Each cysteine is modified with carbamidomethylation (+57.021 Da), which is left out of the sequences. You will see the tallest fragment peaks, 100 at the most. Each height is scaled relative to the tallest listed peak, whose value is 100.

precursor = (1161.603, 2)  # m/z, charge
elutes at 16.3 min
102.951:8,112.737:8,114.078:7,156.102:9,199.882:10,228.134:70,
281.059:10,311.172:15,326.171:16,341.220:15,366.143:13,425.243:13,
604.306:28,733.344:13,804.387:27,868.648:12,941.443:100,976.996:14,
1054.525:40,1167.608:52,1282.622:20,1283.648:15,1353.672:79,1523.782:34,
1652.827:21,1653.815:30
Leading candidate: LNLTEVEGLADLIHAETEAQR
Assignment confidence: near certain
Backbone bonds with an ion: 12 of 20 | Measured neutral mass: 2321.191 Da
Peaks accounted for: 228.134 (b2) | 341.220 (b3) | 425.243 (b4-NH3) | 604.306 (y5) | 733.344 (y6) | 804.387 (y7) | 941.443 (y8) | 1054.525 (y9) | 1167.608 (y10) | 1282.622 (y11) | 1353.672 (y12) | 1523.782 (y14) | 1652.827 (y15)

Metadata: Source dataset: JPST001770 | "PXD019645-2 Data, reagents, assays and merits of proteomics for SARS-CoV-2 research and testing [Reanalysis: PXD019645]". Protein cleavage by trypsin. Recorded on Orbitrap Fusion Lumos.